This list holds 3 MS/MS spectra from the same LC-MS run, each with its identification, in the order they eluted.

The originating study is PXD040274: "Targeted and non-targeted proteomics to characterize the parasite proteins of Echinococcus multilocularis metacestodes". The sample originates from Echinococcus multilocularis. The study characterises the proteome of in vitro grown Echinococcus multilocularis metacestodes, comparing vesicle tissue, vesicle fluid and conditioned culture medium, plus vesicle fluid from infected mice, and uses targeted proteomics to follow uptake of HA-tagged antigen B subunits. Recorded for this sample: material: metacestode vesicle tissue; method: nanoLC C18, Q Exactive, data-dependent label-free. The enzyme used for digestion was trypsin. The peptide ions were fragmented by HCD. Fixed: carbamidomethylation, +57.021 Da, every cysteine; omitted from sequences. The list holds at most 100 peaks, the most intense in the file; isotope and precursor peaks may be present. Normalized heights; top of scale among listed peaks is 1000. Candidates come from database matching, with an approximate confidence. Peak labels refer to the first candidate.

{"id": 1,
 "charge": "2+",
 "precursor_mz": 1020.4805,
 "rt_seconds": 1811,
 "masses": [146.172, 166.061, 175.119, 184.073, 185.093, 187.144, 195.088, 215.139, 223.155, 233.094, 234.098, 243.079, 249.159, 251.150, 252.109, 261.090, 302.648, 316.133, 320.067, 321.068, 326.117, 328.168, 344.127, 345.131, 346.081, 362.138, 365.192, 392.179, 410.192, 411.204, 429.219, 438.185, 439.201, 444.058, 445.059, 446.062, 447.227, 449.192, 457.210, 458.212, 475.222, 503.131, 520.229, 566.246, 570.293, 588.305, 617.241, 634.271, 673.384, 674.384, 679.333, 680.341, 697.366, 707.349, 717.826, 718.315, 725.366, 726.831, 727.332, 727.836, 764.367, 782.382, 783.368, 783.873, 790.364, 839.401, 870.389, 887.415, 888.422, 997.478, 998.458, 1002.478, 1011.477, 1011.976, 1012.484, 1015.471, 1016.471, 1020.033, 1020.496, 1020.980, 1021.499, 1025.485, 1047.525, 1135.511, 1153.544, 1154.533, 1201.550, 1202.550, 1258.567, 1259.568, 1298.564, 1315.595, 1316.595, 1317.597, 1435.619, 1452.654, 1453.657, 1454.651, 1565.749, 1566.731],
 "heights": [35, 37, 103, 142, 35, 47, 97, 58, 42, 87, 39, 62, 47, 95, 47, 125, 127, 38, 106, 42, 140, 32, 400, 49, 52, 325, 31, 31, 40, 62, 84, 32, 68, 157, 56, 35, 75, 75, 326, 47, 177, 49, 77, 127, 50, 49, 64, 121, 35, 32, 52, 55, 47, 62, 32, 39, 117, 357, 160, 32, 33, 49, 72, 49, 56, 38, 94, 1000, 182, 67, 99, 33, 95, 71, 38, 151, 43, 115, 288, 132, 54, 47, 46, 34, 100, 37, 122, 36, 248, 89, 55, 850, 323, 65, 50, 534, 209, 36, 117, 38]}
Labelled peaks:
- y1, 175.119
- y4, 449.192
- y5, 520.229
- y6, 634.271
- y8, 790.364
- y9, 887.415
- y10, 1015.471
- y11, 1201.550
- y12, 1258.567
- y13, 1315.595
- y14, 1452.654
- y14++, 726.831
- y15, 1565.749
- y15++, 783.368
- b2, 261.090
- b3, 362.138
- b4, 475.222
- b5, 588.305
- b6, 725.366
- b7, 782.382
- b8, 839.401
- b9, 1025.485
- b10, 1153.544
- y6-NH3, 617.241
- y9-NH3, 870.389
- y13-NH3, 1298.564
- y14-NH3, 1435.619
- y14-NH3++, 718.315
- b2-H2O, 243.079
- b3-H2O, 344.127
- b4-H2O, 457.210
- b5-H2O, 570.293
- b6-H2O, 707.349
- b7-H2O, 764.367
- a2, 233.094
- a4, 447.227
- a6, 697.366
- p-H2O++, 1011.477
- internal TI-CO, 187.144
- internal HG, 195.088
- internal TI, 215.139
- internal IH-CO, 223.155
- internal IH, 251.150
- internal HGG, 252.109
- internal IHGG, 365.192
- internal HGGW, 438.185
- b3-H2O isotope, 345.131
- b4-H2O isotope, 458.212
- y14++ isotope, 727.332
- y14++ 2nd isotope, 727.836
- y15++ isotope, 783.873
- y9 isotope, 888.422
- p-H2O++ isotope, 1011.976
- p-H2O++ 2nd isotope, 1012.484
- y10 isotope, 1016.471
- y11 isotope, 1202.550
- y12 isotope, 1259.568
- y13 isotope, 1316.595
- y13 2nd isotope, 1317.597
- y14 isotope, 1453.657
- y14 2nd isotope, 1454.651
Plausible peptides: {"EMTIIHGGWQPGVNAGGCR": "high, 99%"}
Modifications: only the fixed ones
Precursor error: -0.0 ppm
Backbone bonds with an ion: 14 of 18
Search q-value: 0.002
Neutral mass: 2038.946 Da
Order taken from the database: E1-M2, G12-V13, G16-C18

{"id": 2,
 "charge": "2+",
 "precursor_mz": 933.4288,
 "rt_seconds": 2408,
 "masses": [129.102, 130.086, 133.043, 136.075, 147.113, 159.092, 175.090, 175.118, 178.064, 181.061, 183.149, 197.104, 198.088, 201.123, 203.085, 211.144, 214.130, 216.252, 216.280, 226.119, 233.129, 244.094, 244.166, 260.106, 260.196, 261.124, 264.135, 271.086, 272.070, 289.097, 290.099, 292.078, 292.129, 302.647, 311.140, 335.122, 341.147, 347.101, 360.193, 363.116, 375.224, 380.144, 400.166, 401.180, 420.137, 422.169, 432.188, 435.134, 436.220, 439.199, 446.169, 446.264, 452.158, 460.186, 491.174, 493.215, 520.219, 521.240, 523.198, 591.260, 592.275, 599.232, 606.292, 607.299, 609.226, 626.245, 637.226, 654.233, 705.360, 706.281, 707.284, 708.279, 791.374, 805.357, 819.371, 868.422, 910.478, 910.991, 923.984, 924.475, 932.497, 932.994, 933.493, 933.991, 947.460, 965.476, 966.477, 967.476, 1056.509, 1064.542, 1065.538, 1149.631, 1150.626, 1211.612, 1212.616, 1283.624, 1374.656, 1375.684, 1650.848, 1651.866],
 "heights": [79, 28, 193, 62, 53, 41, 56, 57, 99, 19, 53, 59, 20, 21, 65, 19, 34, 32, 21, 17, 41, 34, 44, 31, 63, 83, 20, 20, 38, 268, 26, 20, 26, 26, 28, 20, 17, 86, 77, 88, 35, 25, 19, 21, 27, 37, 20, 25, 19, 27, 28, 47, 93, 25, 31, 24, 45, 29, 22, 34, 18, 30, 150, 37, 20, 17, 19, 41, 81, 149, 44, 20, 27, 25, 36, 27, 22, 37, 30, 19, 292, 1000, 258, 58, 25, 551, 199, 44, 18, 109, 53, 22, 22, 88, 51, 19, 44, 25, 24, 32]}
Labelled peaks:
- y1, 147.113
- y2, 260.196
- y3, 375.224
- y4, 446.264
- y5, 606.292
- y6, 705.360
- y7, 868.422
- y8, 965.476
- y9, 1064.542
- y10, 1211.612
- b2, 203.085
- b3, 363.116
- b4, 491.174
- b5, 654.233
- y1-H2O, 129.102
- y1-NH3, 130.086
- y8-H2O, 947.460
- a2, 175.090
- a3, 335.122
- a5, 626.245
- internal CAD, 347.101
- internal VPY, 360.193
- internal MCQ, 420.137
- internal QYF, 439.199
- internal VCAD, 446.169
- internal CQY, 452.158
- internal CADL, 460.186
- internal PYVC, 520.219
- internal PYVCA, 591.260
- internal CQYF, 599.232
- internal PYVCAD, 706.281
- imm C(cam), 133.043
- imm Y, 136.075
- y5 isotope, 607.299
- internal PYVCAD isotope, 707.284
- y8 isotope, 966.477
- y8 2nd isotope, 967.476
- y9 isotope, 1065.538
- y10 isotope, 1212.616
Plausible peptides: {"AMCQYFVPYVCADLK isolated at M+1": "high, 99%"}
Modifications: only the fixed ones
Backbone bonds with an ion: 13 of 14
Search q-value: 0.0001
Neutral mass: 1864.843 Da (M+1 peak)
Order taken from the database: A1-M2

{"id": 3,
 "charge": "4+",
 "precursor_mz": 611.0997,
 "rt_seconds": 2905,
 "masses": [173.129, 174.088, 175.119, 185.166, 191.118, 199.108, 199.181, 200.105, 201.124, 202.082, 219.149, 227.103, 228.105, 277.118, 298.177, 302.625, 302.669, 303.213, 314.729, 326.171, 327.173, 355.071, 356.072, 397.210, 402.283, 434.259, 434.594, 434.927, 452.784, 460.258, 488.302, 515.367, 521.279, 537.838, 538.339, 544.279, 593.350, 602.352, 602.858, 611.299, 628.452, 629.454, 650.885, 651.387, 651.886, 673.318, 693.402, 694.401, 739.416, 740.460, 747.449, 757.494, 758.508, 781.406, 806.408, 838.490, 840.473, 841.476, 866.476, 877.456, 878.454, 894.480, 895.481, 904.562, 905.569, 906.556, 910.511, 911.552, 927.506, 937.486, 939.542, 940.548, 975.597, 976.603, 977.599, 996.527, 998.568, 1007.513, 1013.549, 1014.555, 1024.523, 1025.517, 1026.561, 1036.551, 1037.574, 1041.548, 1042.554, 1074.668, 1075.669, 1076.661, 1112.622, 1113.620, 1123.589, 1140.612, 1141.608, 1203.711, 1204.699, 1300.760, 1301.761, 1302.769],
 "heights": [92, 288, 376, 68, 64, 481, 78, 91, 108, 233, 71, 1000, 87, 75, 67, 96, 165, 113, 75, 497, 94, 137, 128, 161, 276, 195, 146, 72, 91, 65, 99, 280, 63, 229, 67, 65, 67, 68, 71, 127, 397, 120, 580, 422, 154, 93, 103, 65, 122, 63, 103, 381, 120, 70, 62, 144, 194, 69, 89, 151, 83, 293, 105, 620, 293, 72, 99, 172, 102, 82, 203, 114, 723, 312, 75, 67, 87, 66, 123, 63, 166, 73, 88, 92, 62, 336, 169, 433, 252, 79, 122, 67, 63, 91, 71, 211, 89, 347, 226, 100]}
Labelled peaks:
- y1, 175.119
- y2, 303.213
- y3, 402.283
- y4, 515.367
- y5, 628.452
- y5++, 314.729
- y6, 757.494
- y7, 904.562
- y7++, 452.784
- y8, 975.597
- y8++, 488.302
- y9, 1074.668
- y9++, 537.838
- y10, 1203.711
- y11, 1300.760
- y11++, 650.885
- y11+++, 434.259
- b2, 202.082
- b9, 894.480
- b10, 1041.548
- b10++, 521.279
- b11, 1140.612
- y6-NH3, 740.460
- y10-H2O++, 593.350
- b9-NH3, 877.456
- b10-NH3, 1024.523
- b11-NH3, 1123.589
- a2, 174.088
- a10, 1013.549
- a11, 1112.622
- internal PE-CO, 199.108
- internal PE, 227.103
- internal FE, 277.118
- internal VPE, 326.171
- internal PEVA, 397.210
- internal PEVAF, 544.279
- internal PEVAFE, 673.318
- internal PE isotope, 228.105
- internal VPE isotope, 327.173
- y11+++ isotope, 434.594
- y11+++ 2nd isotope, 434.927
- y9++ isotope, 538.339
- y5 isotope, 629.454
- y11++ isotope, 651.387
- y11++ 2nd isotope, 651.886
- b9-NH3 isotope, 878.454
- b9 isotope, 895.481
- y7 isotope, 905.569
- y8 isotope, 976.603
- y8 2nd isotope, 977.599
- a10 isotope, 1014.555
- b10 isotope, 1042.554
- y9 isotope, 1075.669
- a11 isotope, 1113.620
- b11 isotope, 1141.608
- y11 isotope, 1301.761
- y11 2nd isotope, 1302.769
Plausible peptides: {"NSTGPRPALFVPEVAFELLVKR isolated at M+1": "high, 99%"}
Modifications: none
Backbone bonds with an ion: 14 of 21
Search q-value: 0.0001
Neutral mass: 2440.370 Da (M+1 peak)
Order taken from the database: N1-S2, T3-L9